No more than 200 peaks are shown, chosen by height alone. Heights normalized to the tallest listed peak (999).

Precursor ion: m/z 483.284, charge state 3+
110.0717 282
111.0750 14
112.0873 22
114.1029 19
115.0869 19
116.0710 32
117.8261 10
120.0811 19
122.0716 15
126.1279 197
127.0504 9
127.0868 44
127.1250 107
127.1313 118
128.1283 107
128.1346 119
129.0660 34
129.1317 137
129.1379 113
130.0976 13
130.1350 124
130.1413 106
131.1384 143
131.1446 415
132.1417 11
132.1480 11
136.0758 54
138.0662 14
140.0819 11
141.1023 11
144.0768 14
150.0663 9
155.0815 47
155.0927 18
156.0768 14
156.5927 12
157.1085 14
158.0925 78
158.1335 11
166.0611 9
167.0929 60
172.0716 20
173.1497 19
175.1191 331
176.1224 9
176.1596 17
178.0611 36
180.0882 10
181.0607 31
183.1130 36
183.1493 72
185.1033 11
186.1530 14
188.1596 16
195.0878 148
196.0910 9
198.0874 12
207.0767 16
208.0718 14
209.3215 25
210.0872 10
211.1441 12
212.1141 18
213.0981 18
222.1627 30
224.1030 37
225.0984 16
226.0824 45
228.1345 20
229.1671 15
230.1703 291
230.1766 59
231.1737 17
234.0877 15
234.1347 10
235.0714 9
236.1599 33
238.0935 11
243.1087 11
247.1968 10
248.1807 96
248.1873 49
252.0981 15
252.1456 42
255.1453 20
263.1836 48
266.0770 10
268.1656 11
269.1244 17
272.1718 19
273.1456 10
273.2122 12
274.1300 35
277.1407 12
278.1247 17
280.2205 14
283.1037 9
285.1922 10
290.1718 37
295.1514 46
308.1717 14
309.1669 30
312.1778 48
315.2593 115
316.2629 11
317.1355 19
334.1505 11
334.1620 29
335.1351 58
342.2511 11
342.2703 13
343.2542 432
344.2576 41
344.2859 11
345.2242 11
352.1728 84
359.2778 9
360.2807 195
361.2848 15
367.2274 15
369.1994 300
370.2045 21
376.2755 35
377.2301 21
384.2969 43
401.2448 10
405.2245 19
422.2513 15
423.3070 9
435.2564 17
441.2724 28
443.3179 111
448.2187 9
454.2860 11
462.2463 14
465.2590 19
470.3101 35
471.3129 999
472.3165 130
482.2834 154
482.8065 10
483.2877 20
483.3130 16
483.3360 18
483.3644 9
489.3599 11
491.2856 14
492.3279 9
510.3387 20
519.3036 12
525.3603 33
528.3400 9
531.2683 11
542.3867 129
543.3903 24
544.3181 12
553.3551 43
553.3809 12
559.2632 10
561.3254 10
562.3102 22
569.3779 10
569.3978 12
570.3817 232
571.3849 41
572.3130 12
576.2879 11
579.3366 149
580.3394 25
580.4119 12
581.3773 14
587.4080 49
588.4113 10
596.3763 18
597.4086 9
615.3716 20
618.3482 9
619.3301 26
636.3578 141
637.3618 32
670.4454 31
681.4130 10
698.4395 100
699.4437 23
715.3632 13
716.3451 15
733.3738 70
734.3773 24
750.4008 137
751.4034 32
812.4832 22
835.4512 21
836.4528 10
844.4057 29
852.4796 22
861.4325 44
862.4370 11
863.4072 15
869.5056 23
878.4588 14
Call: [TMT6plex]-LQVQNGPIGHR (very high)
PTMs: a TMT 6/10/11-plex tag on the N-terminus; Formula: C60[13C]4H107N20[15N]O17; Explained intensity: 73%; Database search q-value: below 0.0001; Protein match: Synaptojanin-2-binding protein (SYNJ2BP, P57105); Position in protein: 100-110
Fragment assignments: y(1) = 175.1191; y(2) = 312.1778; y(2)^2 = 156.5927; y(3) = 369.1994; y(3)^2 = 185.1033; y(5) = 579.3366; y(5)^2 = 290.1718; y(6) = 636.3578; y(7) = 750.4008; y(8) = 878.4588; b(1) = 343.2542; b(2) = 471.3129; b(3) = 570.3817; b(4) = 698.4395; b(5) = 812.4832; b(6) = 869.5056; y(1)-H2O = 157.1085; y(1)-NH3 = 158.0925; y(2)-NH3 = 295.1514; y(3)-NH3 = 352.1728; y(4)-NH3 = 465.2590; y(5)-NH3 = 562.3102; y(6)-NH3 = 619.3301; y(7)-NH3 = 733.3738; y(8)-NH3 = 861.4325; b(2)-NH3 = 454.2860; b(3)-NH3 = 553.3551; b(4)-NH3 = 681.4130; b(6)-NH3 = 852.4796; a(1) = 315.2593; a(2) = 443.3179; a(3) = 542.3867; a(4) = 670.4454; internal GP-CO = 127.0868; internal NG-CO = 144.0768; internal GP = 155.0815; internal GH-CO = 167.0929; internal NG = 172.0716; internal PI-CO = 183.1493; internal GH = 195.0878; internal PI = 211.1441; internal QV = 228.1345; internal QN = 243.1087; internal GPI = 268.1656; internal NGP = 269.1244; internal IGH = 308.1717; internal PIGH = 405.2245; imm. H = 110.0717; imm. R-NH3 = 112.0873; tag ion = 230.1703; reporter ion = 126.1279; reporter ion = 127.1250; reporter ion = 127.1313; reporter ion = 128.1283; reporter ion = 128.1346; reporter ion = 129.1317; reporter ion = 129.1379; reporter ion = 130.1350; reporter ion = 130.1413; reporter ion = 131.1384; reporter ion = 131.1446; imm. H M+1 = 111.0750; reporter ion M+1 = 132.1417; reporter ion M+1 = 132.1480; y(1) M+1 = 176.1224; internal GH M+1 = 196.0910; tag ion M+1 = 231.1737; a(1) M+1 = 316.2629; b(1) M+1 = 344.2576; y(3) M+1 = 370.2045; b(2) M+1 = 472.3165; a(3) M+1 = 543.3903; b(3) M+1 = 571.3849; y(5) M+1 = 580.3394; y(6) M+1 = 637.3618; b(4) M+1 = 699.4437; y(7)-NH3 M+1 = 734.3773; y(7) M+1 = 751.4034; y(8)-NH3 M+1 = 862.4370

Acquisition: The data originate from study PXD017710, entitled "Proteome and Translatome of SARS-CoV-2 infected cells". Taxonomy: Homo sapiens. Sample conditions: run type: fraction series; material: cells; fraction: 6. Enzyme used for proteolysis: trypsin. Instrument: Q Exactive HF, HCD.